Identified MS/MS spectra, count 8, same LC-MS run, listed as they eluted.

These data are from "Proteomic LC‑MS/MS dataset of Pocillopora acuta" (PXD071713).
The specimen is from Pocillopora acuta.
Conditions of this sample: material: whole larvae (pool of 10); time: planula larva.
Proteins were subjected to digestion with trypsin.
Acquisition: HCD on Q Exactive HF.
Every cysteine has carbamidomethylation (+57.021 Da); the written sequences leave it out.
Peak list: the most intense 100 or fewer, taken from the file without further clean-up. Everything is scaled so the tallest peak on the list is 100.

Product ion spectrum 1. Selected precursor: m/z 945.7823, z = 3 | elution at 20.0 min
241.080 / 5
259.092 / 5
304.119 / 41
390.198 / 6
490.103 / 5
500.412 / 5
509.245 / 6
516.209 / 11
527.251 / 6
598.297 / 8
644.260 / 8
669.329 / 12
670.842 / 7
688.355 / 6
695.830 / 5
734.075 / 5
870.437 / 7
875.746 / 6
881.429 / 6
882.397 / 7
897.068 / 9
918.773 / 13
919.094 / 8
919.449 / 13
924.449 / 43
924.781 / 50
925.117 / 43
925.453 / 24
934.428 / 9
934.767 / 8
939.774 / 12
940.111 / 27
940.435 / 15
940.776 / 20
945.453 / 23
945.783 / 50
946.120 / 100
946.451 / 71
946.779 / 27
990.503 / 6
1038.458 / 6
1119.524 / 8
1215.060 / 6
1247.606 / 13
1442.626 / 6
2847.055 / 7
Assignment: ERDDQLLM[+15.9949]AENEKQEALHAAHNEK
Match probability: 90%
Precursor error: -0.1 ppm; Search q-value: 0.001
Annotated peaks: 390.198 is y3; 509.245 is b8++; 516.209 is b4; 527.251 is y4; 598.297 is y5; 644.260 is b5; 669.329 is y6; 688.355 is y12++; 870.437 is b7; 924.449 is precursor-CH4SO+++; 924.781 is precursor-CH4SO+++ 13C; 925.117 is precursor-CH4SO+++ 13C2; 925.453 is precursor-CH4SO+++ 13C3; 939.774 is precursor-H2O+++; 940.111 is precursor-NH3+++; 945.783 is precursor+++; 946.120 is precursor+++ 13C; 946.451 is precursor+++ 13C2; 946.779 is precursor+++ 13C3; 990.503 is y9; 1119.524 is b19++; 1215.060 is b21-NH3++; 1247.606 is y11; 1442.626 is b12-H2O

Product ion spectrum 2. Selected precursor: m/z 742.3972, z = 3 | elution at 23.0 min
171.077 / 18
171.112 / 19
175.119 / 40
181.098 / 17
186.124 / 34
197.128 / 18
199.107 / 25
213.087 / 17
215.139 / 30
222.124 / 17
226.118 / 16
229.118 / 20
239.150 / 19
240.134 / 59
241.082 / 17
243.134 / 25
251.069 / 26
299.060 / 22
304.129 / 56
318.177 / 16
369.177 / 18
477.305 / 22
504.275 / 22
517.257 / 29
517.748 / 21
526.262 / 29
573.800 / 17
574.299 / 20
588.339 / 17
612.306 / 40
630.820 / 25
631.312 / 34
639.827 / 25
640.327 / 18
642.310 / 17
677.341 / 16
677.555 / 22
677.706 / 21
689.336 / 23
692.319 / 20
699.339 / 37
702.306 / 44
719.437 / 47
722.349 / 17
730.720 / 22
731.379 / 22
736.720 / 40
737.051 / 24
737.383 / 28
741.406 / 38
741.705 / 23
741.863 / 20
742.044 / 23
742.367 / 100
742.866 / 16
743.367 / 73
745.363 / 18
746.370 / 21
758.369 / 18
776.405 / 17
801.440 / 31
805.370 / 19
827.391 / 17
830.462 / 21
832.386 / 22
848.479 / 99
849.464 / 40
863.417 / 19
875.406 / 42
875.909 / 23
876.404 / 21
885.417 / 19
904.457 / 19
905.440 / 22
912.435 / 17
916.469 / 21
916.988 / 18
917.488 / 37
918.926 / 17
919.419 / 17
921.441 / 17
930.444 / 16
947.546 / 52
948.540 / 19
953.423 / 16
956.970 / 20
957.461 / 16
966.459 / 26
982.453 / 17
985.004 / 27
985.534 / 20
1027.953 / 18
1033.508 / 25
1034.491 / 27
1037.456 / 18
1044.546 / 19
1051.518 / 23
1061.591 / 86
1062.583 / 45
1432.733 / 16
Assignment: QKHTQAVEELNVELETTKK
Match probability: 99%
Precursor error: -0.1 ppm; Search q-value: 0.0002
Annotated peaks: 239.150 is b2-H2O; 240.134 is b2-NH3; 477.305 is y4; 517.257 is b9-H2O++; 517.748 is b9-NH3++; 526.262 is b9++; 573.800 is b10-H2O++; 574.299 is b10-NH3++; 588.339 is y5-H2O; 630.820 is b11-H2O++; 631.312 is b11-NH3++; 639.827 is b11++; 640.327 is b11++ 13C; 677.341 is b6-NH3; 719.437 is y6; 736.720 is precursor-NH3+++; 737.051 is precursor-NH3+++ 13C; 737.383 is precursor-NH3+++ 13C2; 745.363 is b13-NH3++; 776.405 is b7-NH3; 830.462 is y7-H2O; 848.479 is y7; 904.457 is b8-H2O; 905.440 is b8-NH3; 916.469 is y16++; 947.546 is y8; 985.004 is y17++; 1033.508 is b9-H2O; 1034.491 is b9-NH3; 1044.546 is y9-NH3; 1051.518 is b9; 1061.591 is y9; 1432.733 is y12

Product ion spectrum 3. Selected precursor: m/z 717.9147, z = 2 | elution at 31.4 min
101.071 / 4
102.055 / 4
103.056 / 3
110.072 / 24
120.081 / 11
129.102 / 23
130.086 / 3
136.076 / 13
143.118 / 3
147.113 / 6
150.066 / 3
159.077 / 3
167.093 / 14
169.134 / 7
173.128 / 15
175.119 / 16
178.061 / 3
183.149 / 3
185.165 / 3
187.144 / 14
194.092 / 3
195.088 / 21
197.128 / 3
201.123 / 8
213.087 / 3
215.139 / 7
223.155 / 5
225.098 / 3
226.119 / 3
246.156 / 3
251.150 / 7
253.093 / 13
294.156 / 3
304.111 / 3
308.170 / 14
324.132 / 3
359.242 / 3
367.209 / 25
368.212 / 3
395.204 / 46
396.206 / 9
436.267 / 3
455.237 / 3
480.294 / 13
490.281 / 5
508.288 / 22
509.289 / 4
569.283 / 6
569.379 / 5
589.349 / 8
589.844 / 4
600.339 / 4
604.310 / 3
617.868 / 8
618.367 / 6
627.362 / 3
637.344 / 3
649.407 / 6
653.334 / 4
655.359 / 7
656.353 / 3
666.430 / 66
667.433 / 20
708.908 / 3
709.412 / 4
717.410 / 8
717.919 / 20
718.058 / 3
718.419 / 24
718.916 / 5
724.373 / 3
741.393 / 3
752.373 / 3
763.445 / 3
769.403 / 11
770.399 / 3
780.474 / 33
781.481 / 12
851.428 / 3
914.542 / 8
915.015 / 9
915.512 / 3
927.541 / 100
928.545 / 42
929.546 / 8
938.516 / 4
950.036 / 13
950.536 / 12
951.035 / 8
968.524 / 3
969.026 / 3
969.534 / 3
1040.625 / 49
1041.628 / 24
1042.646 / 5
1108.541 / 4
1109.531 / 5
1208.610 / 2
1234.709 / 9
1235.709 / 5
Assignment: TVGHIFNPPIIAR
Match probability: 99%
Precursor error: +0.4 ppm; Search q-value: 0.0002
Annotated peaks: 110.072 is immonium H; 120.081 is immonium F; 167.093 is int(GH-CO); 173.128 is a2; 175.119 is y1; 195.088 is int(GH); 201.123 is b2; 223.155 is int(HI-CO); 246.156 is y2; 251.150 is int(HI); 294.156 is int(VGH); 308.170 is int(GHI); 359.242 is y3; 367.209 is a4; 368.212 is a4 13C; 395.204 is b4; 396.206 is b4 13C; 455.237 is int(GHIF); 480.294 is a5; 490.281 is b5-H2O; 508.288 is b5; 509.289 is b5 13C; 569.379 is y5; 589.349 is y10++; 627.362 is a6; 637.344 is b6-H2O; 649.407 is y6-NH3; 655.359 is b6; 666.430 is y6; 667.433 is y6 13C; 708.908 is precursor-H2O++; 709.412 is precursor-H2O++ 13C; 717.919 is precursor++; 718.419 is precursor++ 13C; 718.916 is precursor++ 13C2; 752.373 is b7-NH3; 763.445 is y7-NH3; 769.403 is b7; 780.474 is y7; 781.481 is y7 13C; 927.541 is y8; 928.545 is y8 13C; 929.546 is y8 13C2; 1040.625 is y9; 1041.628 is y9 13C; 1234.709 is y11; 1235.709 is y11 13C

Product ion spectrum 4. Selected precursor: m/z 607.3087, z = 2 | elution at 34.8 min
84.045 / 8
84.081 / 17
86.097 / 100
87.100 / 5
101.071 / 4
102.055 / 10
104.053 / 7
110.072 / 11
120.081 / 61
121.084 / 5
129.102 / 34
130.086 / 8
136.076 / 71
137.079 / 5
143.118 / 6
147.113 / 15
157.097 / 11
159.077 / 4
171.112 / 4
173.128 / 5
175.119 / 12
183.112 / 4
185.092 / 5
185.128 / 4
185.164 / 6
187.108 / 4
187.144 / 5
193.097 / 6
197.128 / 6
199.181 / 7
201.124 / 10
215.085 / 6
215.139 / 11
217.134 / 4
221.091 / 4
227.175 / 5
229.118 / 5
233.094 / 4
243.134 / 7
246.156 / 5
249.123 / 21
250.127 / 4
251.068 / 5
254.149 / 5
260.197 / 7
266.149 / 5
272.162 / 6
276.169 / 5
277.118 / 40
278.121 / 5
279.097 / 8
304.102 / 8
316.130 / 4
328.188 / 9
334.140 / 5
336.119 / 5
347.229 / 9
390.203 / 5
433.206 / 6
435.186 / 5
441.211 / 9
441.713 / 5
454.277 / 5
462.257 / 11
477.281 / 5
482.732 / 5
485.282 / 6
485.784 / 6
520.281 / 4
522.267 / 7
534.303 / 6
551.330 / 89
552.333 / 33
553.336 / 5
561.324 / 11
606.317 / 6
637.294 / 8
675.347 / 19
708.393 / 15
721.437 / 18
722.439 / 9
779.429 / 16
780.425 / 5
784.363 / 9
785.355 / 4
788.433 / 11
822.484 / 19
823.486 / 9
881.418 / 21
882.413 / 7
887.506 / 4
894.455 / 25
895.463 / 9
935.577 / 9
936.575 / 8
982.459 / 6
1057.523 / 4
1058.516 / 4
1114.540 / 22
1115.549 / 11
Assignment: VGYDAFVDSLK
Match probability: 99%
Precursor error: +0.2 ppm; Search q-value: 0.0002
Annotated peaks: 84.081 is immonium K-NH3; 86.097 is immonium L/I; 87.100 is immonium L/I 13C; 120.081 is immonium F; 121.084 is immonium F 13C; 129.102 is a2; 130.086 is y1-NH3; 136.076 is immonium Y; 137.079 is immonium Y 13C; 147.113 is y1; 157.097 is b2; 260.197 is y2; 272.162 is y5-H2O++; 334.140 is int(DAF); 336.119 is int(GYD); 347.229 is y3; 433.206 is int(DAFV); 435.186 is b4; 462.257 is y4; 561.324 is y5; 708.393 is y6; 779.429 is y7; 894.455 is y8; 895.463 is y8 13C; 1057.523 is y9; 1114.540 is y10; 1115.549 is y10 13C

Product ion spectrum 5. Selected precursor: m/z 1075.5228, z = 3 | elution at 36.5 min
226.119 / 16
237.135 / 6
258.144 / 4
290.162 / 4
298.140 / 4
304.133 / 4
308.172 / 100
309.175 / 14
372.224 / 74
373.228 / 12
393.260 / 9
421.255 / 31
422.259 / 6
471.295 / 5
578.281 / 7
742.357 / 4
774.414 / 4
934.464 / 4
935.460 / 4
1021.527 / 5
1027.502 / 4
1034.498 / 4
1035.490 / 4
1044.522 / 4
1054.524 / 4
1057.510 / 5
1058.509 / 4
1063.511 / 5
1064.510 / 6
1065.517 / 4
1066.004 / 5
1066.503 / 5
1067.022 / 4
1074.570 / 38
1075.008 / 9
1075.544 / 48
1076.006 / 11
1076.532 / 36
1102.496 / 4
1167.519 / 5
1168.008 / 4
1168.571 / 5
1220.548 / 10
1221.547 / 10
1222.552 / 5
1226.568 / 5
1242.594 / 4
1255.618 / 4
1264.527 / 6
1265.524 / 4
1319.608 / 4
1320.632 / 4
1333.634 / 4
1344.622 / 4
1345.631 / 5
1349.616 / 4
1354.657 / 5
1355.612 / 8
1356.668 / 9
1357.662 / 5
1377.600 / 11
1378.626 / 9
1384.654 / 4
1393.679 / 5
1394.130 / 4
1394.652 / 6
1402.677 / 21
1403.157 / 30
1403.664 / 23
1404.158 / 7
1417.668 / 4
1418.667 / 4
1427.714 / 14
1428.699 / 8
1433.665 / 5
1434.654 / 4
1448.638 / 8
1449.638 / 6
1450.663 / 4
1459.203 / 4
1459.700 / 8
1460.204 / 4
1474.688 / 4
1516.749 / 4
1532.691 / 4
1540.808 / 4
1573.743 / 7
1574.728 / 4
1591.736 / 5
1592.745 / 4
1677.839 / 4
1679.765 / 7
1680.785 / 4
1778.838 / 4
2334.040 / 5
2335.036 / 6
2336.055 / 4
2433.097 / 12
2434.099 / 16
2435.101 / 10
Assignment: GHLLPAETYSFTDDHLASTFTYTNAVPQK
Match probability: 90%
Precursor error: +0.1 ppm; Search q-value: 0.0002
Annotated peaks: 226.119 is int(PQ); 258.144 is y2-NH3; 290.162 is b3-H2O; 298.140 is int(PAE); 308.172 is b3; 309.175 is b3 13C; 372.224 is y3; 373.228 is y3 13C; 393.260 is a4; 421.255 is b4; 422.259 is b4 13C; 471.295 is y4; 1021.527 is y9; 1102.496 is b20++; 1345.631 is y24-NH3++; 1356.668 is y12; 1357.662 is y12 13C; 1394.130 is y25-NH3++; 1402.677 is y25++; 1427.714 is y13; 1450.663 is y26-NH3++; 1459.203 is y26++; 1459.700 is y26++ 13C; 1460.204 is y26++ 13C2; 1540.808 is y14; 1677.839 is y15

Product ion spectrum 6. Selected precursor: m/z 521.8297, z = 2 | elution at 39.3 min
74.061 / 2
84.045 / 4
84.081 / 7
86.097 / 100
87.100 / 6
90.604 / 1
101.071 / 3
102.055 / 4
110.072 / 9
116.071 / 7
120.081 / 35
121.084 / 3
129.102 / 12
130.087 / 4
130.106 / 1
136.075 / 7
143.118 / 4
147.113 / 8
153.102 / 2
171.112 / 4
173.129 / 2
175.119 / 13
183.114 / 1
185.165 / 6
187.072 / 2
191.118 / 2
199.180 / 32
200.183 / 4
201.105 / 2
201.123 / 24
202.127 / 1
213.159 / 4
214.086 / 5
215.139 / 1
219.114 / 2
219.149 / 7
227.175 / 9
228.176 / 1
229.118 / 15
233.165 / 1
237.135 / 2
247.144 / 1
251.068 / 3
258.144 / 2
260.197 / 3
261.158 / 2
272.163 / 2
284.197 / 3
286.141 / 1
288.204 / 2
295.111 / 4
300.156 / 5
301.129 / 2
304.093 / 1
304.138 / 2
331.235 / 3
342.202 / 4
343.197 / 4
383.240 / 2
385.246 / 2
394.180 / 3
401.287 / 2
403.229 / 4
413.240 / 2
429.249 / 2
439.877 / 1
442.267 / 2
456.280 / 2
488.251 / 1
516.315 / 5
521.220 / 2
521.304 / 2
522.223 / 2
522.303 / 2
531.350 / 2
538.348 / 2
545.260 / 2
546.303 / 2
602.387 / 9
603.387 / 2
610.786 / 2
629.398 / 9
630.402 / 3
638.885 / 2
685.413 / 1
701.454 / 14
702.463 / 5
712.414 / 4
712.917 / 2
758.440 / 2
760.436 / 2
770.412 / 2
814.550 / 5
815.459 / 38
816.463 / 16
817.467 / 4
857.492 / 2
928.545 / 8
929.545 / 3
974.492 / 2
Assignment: DLIVASIALK
Match probability: 99%
Precursor error: +1.4 ppm; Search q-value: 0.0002
Annotated peaks: 84.081 is immonium K-NH3; 86.097 is immonium L/I; 87.100 is immonium L/I 13C; 129.102 is y1-H2O; 130.087 is y1-NH3; 130.106 is y1-H2O 13C; 147.113 is y1; 201.123 is a2; 202.127 is a2 13C; 229.118 is b2; 258.144 is int(VAS); 260.197 is y2; 272.163 is int(ASI); 284.197 is int(IVA); 331.235 is y3; 342.202 is b3; 343.197 is int(ASIA); 385.246 is int(SIAL); 531.350 is y5; 602.387 is y6; 603.387 is y6 13C; 701.454 is y7; 702.463 is y7 13C
Likely also present: FM[+15.9949]VLSLPTIYHVK, 3+, precursor 521.96. Ions: 295.111 is b2; 383.240 is y3; 394.180 is b3; 546.303 is y4; 760.436 is y6; 857.492 is y7

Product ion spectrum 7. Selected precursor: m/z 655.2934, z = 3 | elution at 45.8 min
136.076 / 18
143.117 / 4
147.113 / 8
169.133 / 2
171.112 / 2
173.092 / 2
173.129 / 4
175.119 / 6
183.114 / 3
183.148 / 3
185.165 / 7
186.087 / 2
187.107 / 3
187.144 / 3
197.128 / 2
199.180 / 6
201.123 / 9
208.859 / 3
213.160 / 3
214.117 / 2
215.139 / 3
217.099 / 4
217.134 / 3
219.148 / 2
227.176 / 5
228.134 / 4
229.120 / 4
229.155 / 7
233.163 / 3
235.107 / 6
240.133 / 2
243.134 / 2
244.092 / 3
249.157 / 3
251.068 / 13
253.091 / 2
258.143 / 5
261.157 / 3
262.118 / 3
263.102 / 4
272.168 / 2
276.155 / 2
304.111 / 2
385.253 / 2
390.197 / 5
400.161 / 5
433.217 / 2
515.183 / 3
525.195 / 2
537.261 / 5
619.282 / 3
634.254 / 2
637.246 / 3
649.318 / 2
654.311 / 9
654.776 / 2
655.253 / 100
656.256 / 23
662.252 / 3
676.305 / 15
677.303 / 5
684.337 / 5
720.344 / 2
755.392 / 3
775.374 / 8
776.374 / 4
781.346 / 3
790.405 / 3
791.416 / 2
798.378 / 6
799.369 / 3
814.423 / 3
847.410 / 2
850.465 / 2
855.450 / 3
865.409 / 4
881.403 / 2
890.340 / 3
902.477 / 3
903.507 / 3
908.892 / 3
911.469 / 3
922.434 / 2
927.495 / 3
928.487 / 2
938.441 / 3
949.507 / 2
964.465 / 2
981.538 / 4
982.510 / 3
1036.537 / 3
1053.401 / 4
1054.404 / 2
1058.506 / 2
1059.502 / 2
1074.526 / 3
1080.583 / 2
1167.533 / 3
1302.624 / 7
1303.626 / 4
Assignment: FDFDHPMYLNFFNEK
Match probability: 99%
Precursor error: -1.4 ppm; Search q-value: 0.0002
Annotated peaks: 136.076 is immonium Y; 147.113 is y1; 235.107 is a2; 258.143 is y2-H2O; 263.102 is b2; 276.155 is y2; 390.197 is y3; 400.161 is int(FDH); 515.183 is int(DFDH); 525.195 is b4; 537.261 is y4; 662.252 is b5; 684.337 is y5; 720.344 is y11++; 781.346 is y6-NH3; 798.378 is y6; 890.340 is b7; 908.892 is y14++; 911.469 is y7; 1053.401 is b8; 1054.404 is b8 13C; 1074.526 is y8; 1302.624 is y10; 1303.626 is y10 13C

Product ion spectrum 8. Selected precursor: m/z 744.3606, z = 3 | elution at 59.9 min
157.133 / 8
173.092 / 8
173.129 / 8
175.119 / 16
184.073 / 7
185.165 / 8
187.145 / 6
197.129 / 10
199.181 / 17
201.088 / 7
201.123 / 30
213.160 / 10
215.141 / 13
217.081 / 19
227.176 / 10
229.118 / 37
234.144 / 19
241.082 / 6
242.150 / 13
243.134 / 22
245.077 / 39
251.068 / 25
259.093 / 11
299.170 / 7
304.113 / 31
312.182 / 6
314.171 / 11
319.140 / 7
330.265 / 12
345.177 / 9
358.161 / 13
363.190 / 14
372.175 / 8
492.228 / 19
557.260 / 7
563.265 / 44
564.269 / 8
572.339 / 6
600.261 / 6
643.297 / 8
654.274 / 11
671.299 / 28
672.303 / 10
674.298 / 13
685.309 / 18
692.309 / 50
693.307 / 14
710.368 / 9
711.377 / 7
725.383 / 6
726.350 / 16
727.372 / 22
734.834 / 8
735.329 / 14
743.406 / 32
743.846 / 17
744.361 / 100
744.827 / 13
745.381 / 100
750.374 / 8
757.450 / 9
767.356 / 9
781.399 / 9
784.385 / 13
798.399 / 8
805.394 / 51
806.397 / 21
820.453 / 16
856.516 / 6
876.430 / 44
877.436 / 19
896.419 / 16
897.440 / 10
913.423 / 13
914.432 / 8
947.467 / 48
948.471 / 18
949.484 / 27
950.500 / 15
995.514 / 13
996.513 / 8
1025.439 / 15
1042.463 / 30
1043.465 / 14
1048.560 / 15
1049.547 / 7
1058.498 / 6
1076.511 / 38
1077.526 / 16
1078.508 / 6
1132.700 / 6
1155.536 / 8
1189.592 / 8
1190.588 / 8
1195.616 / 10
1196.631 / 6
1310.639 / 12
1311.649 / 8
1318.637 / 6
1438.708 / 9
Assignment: DELQNALEEIEAALEAEESK
Match probability: 99%
Precursor error: +5.0 ppm; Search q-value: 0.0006
Annotated peaks: 173.092 is y3-H2O++; 201.088 is int(EA); 215.141 is int(EL-CO); 217.081 is a2; 234.144 is y2; 241.082 is int(EE-H2O); 242.150 is int(LQ); 243.134 is int(EL); 245.077 is b2; 259.093 is int(EE); 299.170 is int(NAL); 314.171 is int(ALE); 345.177 is y3-H2O; 358.161 is b3; 363.190 is y3; 372.175 is int(LEE); 492.228 is y4; 563.265 is y5; 564.269 is y5 13C; 600.261 is b5; 654.274 is b6-NH3; 671.299 is b6; 672.303 is b6 13C; 674.298 is y6-H2O; 692.309 is y6; 693.307 is y6 13C; 744.361 is precursor+++; 767.356 is b7-NH3; 784.385 is b7; 805.394 is y7; 806.397 is y7 13C; 876.430 is y8; 877.436 is y8 13C; 913.423 is b8; 914.432 is b8 13C; 947.467 is y9; 948.471 is y9 13C; 1025.439 is b9-NH3; 1042.463 is b9; 1043.465 is b9 13C; 1076.511 is y10; 1189.592 is y11; 1190.588 is y11 13C; 1318.637 is y12